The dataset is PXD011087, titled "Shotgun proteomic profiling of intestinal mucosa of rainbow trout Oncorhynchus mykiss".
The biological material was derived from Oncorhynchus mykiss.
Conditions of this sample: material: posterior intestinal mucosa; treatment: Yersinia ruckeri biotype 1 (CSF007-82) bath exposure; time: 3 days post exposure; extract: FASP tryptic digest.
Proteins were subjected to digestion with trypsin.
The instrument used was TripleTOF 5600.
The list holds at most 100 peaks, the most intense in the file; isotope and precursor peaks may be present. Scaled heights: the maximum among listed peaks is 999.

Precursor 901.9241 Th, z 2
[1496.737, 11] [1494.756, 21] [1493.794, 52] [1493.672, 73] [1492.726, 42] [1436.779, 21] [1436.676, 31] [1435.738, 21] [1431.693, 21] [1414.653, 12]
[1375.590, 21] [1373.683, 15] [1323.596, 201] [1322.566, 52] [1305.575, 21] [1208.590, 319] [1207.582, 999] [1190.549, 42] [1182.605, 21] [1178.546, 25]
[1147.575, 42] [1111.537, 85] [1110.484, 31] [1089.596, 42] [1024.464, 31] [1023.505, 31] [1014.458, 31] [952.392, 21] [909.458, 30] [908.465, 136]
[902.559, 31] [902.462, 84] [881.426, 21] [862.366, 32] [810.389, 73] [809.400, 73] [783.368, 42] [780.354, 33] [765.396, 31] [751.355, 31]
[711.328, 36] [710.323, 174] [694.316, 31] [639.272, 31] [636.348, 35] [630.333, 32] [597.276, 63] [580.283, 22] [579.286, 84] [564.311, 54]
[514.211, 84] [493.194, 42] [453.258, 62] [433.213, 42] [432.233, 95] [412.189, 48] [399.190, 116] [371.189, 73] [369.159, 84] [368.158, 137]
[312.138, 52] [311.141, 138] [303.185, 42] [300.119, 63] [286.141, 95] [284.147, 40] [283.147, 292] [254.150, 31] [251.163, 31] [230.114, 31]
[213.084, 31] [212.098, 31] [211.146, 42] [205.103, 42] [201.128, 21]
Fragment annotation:
- 579.286: y4
- 710.323: y5 +M
- 809.400: y6 +V
- 908.465: y7 +V
- 1023.505: y8 +D
- 1207.582: y10 +PS
- 1492.726: y13 +GLD
- 311.141: b2 +YF
- 368.158: b3 +G
- 780.354: b7
- 1190.549: y10-NH3
- 1305.575: y11-NH3
- 283.147: a2
- 286.141: internal GLD
- 300.119: internal DPS
- 399.190: internal PSDV
- 711.328: y5 iso1
- 1208.590: y10 iso1
Likeliest peptide: YFGLDPSDVVMFEQR [99%]
Mods: none
Elemental formula: C82H119N19O25S
Calculated mass: 1801.8345 Da
Mass error: -0.5 ppm
Matched intensity: 54%
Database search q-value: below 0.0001
Observed mass: 1801.834 Da
Order taken from the database: Y1-F2, L4-D5, P6-S7, F12-R15